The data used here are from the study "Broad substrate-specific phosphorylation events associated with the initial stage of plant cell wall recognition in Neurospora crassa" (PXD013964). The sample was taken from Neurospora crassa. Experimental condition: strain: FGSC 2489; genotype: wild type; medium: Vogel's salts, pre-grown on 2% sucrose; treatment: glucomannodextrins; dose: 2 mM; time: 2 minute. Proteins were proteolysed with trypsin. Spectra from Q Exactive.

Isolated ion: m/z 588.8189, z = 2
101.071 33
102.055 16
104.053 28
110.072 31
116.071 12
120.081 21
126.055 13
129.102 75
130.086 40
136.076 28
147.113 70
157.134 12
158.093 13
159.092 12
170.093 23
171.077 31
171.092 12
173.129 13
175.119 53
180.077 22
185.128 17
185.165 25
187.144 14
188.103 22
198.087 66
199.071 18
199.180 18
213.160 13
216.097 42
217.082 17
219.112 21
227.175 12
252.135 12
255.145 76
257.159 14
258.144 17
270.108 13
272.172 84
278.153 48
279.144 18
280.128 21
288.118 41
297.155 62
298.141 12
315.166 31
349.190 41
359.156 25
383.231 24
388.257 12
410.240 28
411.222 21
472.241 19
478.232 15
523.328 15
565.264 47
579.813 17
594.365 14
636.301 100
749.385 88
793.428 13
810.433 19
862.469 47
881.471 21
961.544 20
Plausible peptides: {"QSVILASEAMK": 0.99}
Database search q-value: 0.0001
Neutral mass: 1175.623 Da
Fragment assignments:
y1	147.113
y2	278.153
y3	349.190
y4	478.232
y5	565.264
y6	636.301
y7	749.385
y8	862.469
y9	961.544
b2	216.097
b3	315.166
y1-H2O	129.102
y1-NH3	130.086
b2-H2O	198.087
b2-NH3	199.071
b3-H2O	297.155
b3-NH3	298.141
b4-H2O	410.240
b4-NH3	411.222
b5-H2O	523.328
b6-H2O	594.365
b8-H2O	810.433
b9-H2O	881.471
a1	101.071
a2	188.103
precursor-H2O²⁺	579.813
internal LA-CO	157.134
internal LA	185.128
internal VI-CO	185.165
internal IL-CO	199.180
internal VI	213.160
internal SE	217.082
internal IL	227.175
internal ASE-H2O	270.108
internal ASE	288.118
internal ASEA	359.156
immonium E	102.055
immonium M	104.053